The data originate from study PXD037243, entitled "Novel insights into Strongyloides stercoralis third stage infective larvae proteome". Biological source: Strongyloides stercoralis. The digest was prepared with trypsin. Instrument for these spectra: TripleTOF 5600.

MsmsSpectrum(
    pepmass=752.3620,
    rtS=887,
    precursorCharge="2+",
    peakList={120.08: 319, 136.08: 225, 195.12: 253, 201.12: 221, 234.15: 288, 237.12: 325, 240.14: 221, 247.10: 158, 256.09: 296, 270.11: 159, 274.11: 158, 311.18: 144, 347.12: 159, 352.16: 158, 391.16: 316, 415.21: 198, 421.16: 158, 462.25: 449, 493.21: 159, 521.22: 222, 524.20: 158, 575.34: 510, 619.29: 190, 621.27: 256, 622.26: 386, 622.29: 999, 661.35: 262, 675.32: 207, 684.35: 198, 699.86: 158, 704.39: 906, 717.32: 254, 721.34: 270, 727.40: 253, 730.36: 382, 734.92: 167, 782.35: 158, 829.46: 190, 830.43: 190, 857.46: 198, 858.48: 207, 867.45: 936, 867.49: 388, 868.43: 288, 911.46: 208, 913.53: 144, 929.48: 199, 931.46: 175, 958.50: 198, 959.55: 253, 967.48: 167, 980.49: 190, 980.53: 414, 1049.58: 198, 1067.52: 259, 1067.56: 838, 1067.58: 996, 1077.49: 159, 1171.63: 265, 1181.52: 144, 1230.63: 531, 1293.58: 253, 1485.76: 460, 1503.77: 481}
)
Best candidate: GDTYSLYELDISK
Confidence: 0.99
Next best: nothing close
Precursor error: -3.1 ppm | Measured neutral mass: 1502.709 Da | Residues whose order the peaks leave open: G1-T3, D10-I11, S12-K13
Annotation: 234.15 y2+, 462.25 y4+, 575.34 y5+, 704.39 y6+, 867.45 y7+, 980.53 y8+, 1067.56 y9+, 1230.63 y10+, 524.20 b5+, 256.09 b3-H2O+, 782.35 b7-H2O+, 521.22 internal YELD, 136.08 Imm-Y